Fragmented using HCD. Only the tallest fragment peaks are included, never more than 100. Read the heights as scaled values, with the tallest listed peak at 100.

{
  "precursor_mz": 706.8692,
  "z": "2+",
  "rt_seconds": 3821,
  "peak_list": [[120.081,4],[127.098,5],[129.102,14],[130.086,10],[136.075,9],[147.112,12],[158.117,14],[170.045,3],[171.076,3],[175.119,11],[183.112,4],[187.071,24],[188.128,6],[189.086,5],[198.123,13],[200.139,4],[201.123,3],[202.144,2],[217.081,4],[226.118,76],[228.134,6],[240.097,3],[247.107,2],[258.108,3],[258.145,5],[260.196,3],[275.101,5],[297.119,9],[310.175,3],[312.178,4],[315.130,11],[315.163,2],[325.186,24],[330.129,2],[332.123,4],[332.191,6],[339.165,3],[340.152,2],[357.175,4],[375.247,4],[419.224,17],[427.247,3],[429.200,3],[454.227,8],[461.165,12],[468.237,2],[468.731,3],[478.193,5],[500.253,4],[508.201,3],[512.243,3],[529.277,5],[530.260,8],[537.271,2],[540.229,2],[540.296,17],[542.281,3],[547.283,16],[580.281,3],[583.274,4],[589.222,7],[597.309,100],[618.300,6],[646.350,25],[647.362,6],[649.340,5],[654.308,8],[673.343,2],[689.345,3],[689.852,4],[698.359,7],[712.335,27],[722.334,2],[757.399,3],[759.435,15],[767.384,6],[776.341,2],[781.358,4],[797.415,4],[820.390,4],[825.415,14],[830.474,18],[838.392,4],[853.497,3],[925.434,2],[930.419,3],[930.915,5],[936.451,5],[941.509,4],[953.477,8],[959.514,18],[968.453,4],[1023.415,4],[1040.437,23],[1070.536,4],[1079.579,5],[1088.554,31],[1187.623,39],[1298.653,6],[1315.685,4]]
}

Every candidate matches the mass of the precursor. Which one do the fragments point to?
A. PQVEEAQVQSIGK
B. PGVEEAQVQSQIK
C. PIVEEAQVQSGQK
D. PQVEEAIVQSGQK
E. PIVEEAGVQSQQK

Answer: D

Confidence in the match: confident
Assignments:
mz,ion
147.112,y1 +K
332.191,y3 +GQ
419.224,y4 +S
547.283,y5 +Q
646.350,y6 +V
759.435,y7 +I
830.474,y8 +A
959.514,y9 +E
1088.554,y10 +E
1187.623,y11 +V
1315.685,y12 +Q
226.118,b2 +PQ
325.186,b3 +V
454.227,b4 +E
583.274,b5 +E
654.308,b6 +A
129.102,y1-H2O
130.086,y1-NH3
258.145,y2-NH3
315.163,y3-NH3
529.277,y5-H2O
530.260,y5-NH3
941.509,y9-H2O
1070.536,y10-H2O
1298.653,y12-NH3
649.340,y12-H2O^2+
198.123,a2
698.359,parent-NH3^2+
200.139,internal QV-CO
228.134,internal QV
330.129,internal EEA
339.165,internal QVE-H2O
357.175,internal QVE
429.200,internal VEEA
Likely interfering peptide: RFQGEYGSDPEERPPNLK/3 at m/z 707.01, with y2 260.196, b5 618.300, b6 781.358, b9 1040.437, y9 1079.579